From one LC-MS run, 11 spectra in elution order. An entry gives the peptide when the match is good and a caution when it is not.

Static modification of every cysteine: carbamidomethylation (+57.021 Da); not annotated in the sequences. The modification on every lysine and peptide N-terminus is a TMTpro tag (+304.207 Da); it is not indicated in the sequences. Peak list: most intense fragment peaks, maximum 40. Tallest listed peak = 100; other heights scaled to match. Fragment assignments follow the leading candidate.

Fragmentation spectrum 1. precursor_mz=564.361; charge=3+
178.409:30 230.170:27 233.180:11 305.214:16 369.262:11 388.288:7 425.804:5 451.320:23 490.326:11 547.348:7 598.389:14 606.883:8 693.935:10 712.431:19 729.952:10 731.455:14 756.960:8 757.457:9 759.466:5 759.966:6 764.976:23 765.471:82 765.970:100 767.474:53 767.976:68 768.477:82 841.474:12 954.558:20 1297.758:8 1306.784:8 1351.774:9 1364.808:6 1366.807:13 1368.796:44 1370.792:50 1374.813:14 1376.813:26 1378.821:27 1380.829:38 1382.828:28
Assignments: intact tag 305.214, b(1)++ 369.262, b(2)++ 425.804, y(1) 451.320, b(5)++ 547.348, y(2) 598.389, y(5) 841.474, y(6) 954.558
Best match: KLGEGFK
Reliability: 0.75
Alternatives: KLEGGFK, 0.15
Two adjacent residues could be the other way round.

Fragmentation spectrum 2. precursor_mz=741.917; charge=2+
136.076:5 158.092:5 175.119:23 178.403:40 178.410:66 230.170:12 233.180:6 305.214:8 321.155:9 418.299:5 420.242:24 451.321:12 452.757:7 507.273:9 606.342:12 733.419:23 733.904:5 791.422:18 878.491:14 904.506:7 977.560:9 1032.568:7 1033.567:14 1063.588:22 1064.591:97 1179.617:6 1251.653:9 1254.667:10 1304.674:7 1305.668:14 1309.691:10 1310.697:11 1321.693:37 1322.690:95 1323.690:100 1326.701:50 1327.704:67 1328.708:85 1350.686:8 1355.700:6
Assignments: immonium Y 136.076, y(1)-NH3 158.092, y(1) 175.119, intact tag 305.214, y(2)-NH3 321.155, b(1) 420.242, b(2) 507.273, b(3) 606.342, b(5) 791.422, b(6) 904.506, b(7) 1032.568, y(9) 1063.588
Best match: DSVGQLQLYR
Reliability: 0.90
Alternatives: none close
Monoisotopic mass: 1481.8163 Da
Cleavages seen: 7 of 9
Protein: Cyclic AMP-dependent transcription factor ATF-6 beta (ATF6B, Q99941)

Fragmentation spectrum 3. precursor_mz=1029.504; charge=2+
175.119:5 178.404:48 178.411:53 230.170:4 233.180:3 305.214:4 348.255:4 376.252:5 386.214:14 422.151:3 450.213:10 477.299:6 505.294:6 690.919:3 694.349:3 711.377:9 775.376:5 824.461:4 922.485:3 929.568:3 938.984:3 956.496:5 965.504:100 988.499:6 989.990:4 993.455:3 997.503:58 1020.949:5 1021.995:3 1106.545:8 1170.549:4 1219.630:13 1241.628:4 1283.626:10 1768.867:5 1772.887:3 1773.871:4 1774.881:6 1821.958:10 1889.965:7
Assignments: y(1) 175.119, intact tag 305.214, a(1) 348.255, b(1) 376.252, y(3)-CH4SO 386.214, y(3) 450.213, a(2) 477.299, b(2) 505.294, y(6)-CH4SO 711.377, y(6) 775.376, y(7)-CH4SO 824.461, parent-CH4SO++ 997.503, b(8)-CH4SO 1106.545, b(8) 1170.549, b(9)-CH4SO 1219.630, y(11)-CH4SO 1241.628, b(9) 1283.626
Best match: AEM(+15.99)TCSGILPIDQM(+15.99)R
Reliability: 0.90
Alternatives: none close
Monoisotopic mass: 2056.9916 Da
Cleavages seen: 6 of 14
Protein: Large subunit GTPase 1 homolog (LSG1, Q9H089)

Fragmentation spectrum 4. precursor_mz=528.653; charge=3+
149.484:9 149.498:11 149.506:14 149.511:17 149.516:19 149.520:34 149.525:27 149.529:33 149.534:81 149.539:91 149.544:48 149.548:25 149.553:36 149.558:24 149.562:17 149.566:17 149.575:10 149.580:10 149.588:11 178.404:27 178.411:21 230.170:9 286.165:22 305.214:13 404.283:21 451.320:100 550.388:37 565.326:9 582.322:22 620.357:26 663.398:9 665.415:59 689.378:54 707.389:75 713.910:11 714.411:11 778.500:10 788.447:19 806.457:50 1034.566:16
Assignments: intact tag 305.214, b(1) 404.283, y(1) 451.320, y(2) 550.388, y(8)-NH3++ 582.322, b(3) 620.357, y(3) 665.415, b(4)-H2O 689.378, b(4) 707.389, y(4) 778.500, b(5)-H2O 788.447, b(5) 806.457, b(7) 1034.566
Best match: VSESVIDVK
Reliability: 0.99
Alternatives: none close
Monoisotopic mass: 1582.9427 Da
Cleavages seen: 7 of 8
Protein: TATA element modulatory factor (TMF1, P82094)

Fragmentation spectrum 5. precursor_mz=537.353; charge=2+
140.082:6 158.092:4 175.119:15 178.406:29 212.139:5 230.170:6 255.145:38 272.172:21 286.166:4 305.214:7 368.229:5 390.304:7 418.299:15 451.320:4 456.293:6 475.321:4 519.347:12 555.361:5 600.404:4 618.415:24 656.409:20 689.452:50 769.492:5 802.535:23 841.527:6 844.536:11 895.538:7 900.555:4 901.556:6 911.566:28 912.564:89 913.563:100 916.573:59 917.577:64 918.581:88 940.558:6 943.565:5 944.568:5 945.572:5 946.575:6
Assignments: y(1)-NH3 158.092, y(1) 175.119, y(2)-NH3 255.145, y(2) 272.172, intact tag 305.214, y(3)-NH3 368.229, a(1) 390.304, b(1) 418.299, y(4) 456.293, b(2) 519.347, y(5) 555.361, b(3)-H2O 600.404, b(3) 618.415, y(6) 656.409, b(4) 689.452, b(5) 802.535
Best match: ITVALPR
Reliability: 0.99
Alternatives: none close
Monoisotopic mass: 1072.6929 Da
Cleavages seen: 6 of 6
Protein: DNA polymerase delta catalytic subunit (POLD1, P28340)

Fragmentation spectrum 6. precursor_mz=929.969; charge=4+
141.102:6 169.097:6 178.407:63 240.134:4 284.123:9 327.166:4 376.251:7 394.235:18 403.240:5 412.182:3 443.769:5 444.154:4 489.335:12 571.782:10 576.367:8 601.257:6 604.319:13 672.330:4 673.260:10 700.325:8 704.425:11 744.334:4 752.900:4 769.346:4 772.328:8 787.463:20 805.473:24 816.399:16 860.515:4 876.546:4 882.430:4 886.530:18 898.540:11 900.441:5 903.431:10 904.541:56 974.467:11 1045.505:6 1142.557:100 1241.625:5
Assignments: internal PA-CO 141.102, internal PA 169.097, internal PAA 240.134, internal PAD 284.123, internal PAAS 327.166, b(1) 376.251, internal PADC 444.154, b(2) 489.335, y(11)++ 571.782, b(3) 576.367, y(5) 604.319, b(4) 704.425, b(5)-H2O 787.463, b(5) 805.473, y(7) 816.399, a(6) 876.546, b(6)-H2O 886.530, y(8) 903.431, b(6) 904.541, y(9) 974.467, y(10) 1045.505, y(11) 1142.557, y(12) 1241.625
Best match: ALSQTVPSSGTNGVSLPADCTGAVPAASPDTAAWR
Reliability: 0.90
Alternatives: none close
Monoisotopic mass: 3715.8436 Da
Cleavages seen: 13 of 34
Protein: Ran-binding protein 3 (RANBP3, Q9H6Z4)

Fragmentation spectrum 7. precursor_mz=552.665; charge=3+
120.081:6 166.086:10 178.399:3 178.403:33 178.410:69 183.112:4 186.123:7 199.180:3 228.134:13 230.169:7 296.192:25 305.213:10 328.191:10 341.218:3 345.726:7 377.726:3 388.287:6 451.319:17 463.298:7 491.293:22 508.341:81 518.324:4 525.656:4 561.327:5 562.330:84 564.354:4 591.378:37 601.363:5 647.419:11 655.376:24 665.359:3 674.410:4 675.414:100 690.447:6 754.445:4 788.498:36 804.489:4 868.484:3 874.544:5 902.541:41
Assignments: internal LN 228.134, y(3)-CH4SO++ 296.192, intact tag 305.213, y(3)++ 328.191, internal ILN 341.218, y(4)-CH4SO++ 345.726, y(4)++ 377.726, y(1) 451.319, a(1) 463.298, b(1) 491.293, y(2) 508.341, b(2) 562.330, y(3)-CH4SO 591.378, a(3) 647.419, y(3) 655.376, b(3) 675.414, y(4)-CH4SO 690.447, y(4) 754.445, b(4) 788.498, y(5)-CH4SO 804.489, y(5) 868.484, a(5) 874.544, b(5) 902.541
Best match: WAILNVM(+15.99)GK
Reliability: 0.99
Alternatives: none close
Monoisotopic mass: 1654.9726 Da
Cleavages seen: 8 of 8
Protein: Serine-protein kinase ATM (ATM, Q13315)

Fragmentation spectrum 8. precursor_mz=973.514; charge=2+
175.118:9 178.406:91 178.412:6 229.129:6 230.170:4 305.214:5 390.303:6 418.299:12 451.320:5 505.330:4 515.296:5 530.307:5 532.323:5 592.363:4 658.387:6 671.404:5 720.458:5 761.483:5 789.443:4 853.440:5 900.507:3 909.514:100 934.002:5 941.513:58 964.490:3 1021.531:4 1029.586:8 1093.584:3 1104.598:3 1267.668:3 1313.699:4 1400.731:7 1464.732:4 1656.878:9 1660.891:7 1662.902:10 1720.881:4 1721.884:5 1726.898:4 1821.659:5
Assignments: y(1) 175.118, intact tag 305.214, a(1) 390.303, b(1) 418.299, b(2) 505.330, y(4)-NH3 515.296, y(4) 532.323, b(3) 592.363, b(5)-CH4SO 789.443, b(5) 853.440, parent-CH4SO++ 941.513, b(7) 1021.531, y(9)-CH4SO 1029.586, y(9) 1093.584, b(8)-CH4SO 1104.598, b(9) 1267.668, y(13)-CH4SO 1464.732
Best match: LSSM(+15.99)NPAFVM(+15.99)PFLR
Reliability: 0.90
Alternatives: none close
Monoisotopic mass: 1945.0126 Da
Cleavages seen: 8 of 13
Protein: Serine/threonine-protein kinase mTOR (MTOR, P42345)

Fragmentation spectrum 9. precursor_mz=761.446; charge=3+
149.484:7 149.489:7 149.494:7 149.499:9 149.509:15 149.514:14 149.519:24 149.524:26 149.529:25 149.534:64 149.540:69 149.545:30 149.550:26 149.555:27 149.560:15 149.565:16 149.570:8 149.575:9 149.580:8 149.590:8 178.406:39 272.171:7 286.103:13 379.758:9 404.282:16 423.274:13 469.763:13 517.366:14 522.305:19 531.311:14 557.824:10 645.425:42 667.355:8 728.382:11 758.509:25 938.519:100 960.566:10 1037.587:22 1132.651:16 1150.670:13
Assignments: y(2) 272.171, b(1) 404.282, y(8)++ 469.763, b(2) 517.366, b(3) 645.425, internal PIGYHV 667.355, y(6) 728.382, b(4) 758.509, y(8) 938.519, b(6) 960.566, y(9) 1037.587, b(8) 1132.651, y(10) 1150.670
Best match: VLQLSDTAIVPIGYHVPR
Reliability: 0.99
Alternatives: none close
Monoisotopic mass: 2281.3119 Da
Cleavages seen: 10 of 17
Protein: Coronin-7 (CORO7, P57737)

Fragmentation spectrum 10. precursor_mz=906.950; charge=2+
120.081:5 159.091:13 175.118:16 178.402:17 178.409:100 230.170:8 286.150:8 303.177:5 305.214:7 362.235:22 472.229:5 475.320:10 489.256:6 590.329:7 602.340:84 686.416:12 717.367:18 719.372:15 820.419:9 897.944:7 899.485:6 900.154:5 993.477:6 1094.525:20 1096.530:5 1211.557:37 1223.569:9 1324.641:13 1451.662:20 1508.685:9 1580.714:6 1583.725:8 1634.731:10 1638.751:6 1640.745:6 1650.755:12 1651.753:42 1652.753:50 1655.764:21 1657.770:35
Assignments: immonium F 120.081, immonium W 159.091, y(1) 175.118, y(2)-NH3 286.150, y(2) 303.177, intact tag 305.214, b(1) 362.235, y(3)-NH3 472.229, y(3) 489.256, b(3) 590.329, y(4) 602.340, y(5) 717.367, b(4) 719.372, b(5) 820.419, parent-H2O++ 897.944, y(7) 993.477, y(8) 1094.525, b(7) 1096.530, b(8) 1211.557, y(9) 1223.569, b(9) 1324.641, y(11) 1451.662
Best match: GPMETFEDLWQR
Reliability: 0.99
Alternatives: none close
Monoisotopic mass: 1811.8837 Da
Cleavages seen: 9 of 11
Protein: Coiled-coil domain-containing glutamate-rich protein 2 (CCER2, I3L3R5)

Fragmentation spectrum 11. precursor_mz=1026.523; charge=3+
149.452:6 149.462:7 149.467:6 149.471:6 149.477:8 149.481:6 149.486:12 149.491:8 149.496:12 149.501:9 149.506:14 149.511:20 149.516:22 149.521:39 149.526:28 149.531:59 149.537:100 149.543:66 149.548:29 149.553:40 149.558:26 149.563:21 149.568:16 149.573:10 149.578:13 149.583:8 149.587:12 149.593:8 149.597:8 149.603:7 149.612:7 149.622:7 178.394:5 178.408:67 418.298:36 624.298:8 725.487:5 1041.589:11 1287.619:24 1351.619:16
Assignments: b(1) 418.298, b(4) 725.487, b(7) 1041.589, y(11)-CH4SO 1287.619, y(11) 1351.619
Best match: LPPLNSDIGGSSANVPDLM(+15.99)DEFIAER
Reliability: 0.60
Alternatives: none close

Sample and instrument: Sample source (organism): Homo sapiens. Protease for the digest: trypsin. Recorded with HCD fragmentation (instrument: Orbitrap Fusion Lumos).